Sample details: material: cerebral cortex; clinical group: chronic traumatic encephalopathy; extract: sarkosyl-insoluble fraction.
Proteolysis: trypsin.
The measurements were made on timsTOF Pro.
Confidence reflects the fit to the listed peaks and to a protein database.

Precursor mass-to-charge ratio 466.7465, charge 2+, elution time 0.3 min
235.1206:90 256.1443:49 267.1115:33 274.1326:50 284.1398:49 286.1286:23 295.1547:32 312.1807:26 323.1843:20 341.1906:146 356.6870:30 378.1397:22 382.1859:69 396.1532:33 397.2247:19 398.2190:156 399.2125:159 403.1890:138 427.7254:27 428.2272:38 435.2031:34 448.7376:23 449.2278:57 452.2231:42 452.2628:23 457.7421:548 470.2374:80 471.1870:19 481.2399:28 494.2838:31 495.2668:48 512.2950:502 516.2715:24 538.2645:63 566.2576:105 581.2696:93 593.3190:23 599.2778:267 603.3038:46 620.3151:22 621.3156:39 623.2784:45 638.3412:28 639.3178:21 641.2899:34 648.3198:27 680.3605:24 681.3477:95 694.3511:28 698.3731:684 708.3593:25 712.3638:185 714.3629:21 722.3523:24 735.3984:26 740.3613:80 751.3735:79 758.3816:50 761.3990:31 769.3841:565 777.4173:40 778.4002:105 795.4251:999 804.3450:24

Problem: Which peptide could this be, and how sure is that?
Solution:
* HPWISHR - 0.99

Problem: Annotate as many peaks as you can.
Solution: 235.1206 b2 | 256.1443 PW-CO internal | 284.1398 PW internal | 295.1547 y2-NH3 | 312.1807 y2 | 382.1859 y3-NH3 | 397.2247 PWI internal | 398.2190 y6^2 | 399.2125 y3 | 403.1890 b3-H2O | 457.7421 precursor-H2O^2 | 494.2838 y4-H2O | 495.2668 y4-NH3 | 512.2950 y4 | 516.2715 b4-H2O | 593.3190 a5 | 603.3038 b5-H2O | 621.3156 b5 | 680.3605 y5-H2O | 681.3477 y5-NH3 | 698.3731 y5 | 740.3613 b6-H2O | 758.3816 b6 | 777.4173 y6-H2O | 778.4002 y6-NH3 | 795.4251 y6
Likely also present: YGIEEHGK [z=2] - 470.2374 y4 | 599.2778 y5 | 712.3638 y6 | 769.3841 y7